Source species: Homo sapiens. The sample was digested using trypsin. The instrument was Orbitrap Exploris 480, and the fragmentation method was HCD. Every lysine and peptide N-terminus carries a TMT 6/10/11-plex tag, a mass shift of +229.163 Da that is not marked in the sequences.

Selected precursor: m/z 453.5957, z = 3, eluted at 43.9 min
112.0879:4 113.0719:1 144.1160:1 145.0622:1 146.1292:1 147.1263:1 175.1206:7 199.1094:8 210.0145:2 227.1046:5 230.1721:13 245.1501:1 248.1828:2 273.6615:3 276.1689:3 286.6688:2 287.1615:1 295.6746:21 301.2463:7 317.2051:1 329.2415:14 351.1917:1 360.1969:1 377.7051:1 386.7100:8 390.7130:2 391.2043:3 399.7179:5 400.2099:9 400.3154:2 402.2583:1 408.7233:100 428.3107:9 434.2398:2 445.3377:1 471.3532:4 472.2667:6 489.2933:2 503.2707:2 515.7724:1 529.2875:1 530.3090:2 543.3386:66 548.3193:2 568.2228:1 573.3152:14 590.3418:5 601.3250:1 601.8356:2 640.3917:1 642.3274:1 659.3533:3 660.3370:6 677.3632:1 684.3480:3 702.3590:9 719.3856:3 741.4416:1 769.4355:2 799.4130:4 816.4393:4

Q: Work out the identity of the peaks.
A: 112.0879 R-NH3 immonium, 175.1206 y1, 199.1094 internal PE-CO, 227.1046 internal PE, 230.1721 whole tag, 245.1501 y4++, 276.1689 y2, 286.6688 y5-H2O++, 287.1615 y5-NH3++, 295.6746 y5++, 301.2463 a1, 329.2415 b1, 351.1917 y6-H2O++, 360.1969 y6++, 399.7179 y7-H2O++, 400.2099 y7-NH3++, 400.3154 a2, 408.7233 y7++, 428.3107 b2, 472.2667 y4-NH3, 489.2933 y4, 515.7724 y9++, 543.3386 b3, 573.3152 y5-NH3, 590.3418 y5, 640.3917 b4, 642.3274 internal PETGRT, 702.3590 y6-NH3, 719.3856 y6, 741.4416 a5, 769.4355 b5, 799.4130 y7-NH3, 816.4393 y7

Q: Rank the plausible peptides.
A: VVDPETGRTR, probability 99%

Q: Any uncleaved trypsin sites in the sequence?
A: 1 skipped, after R8.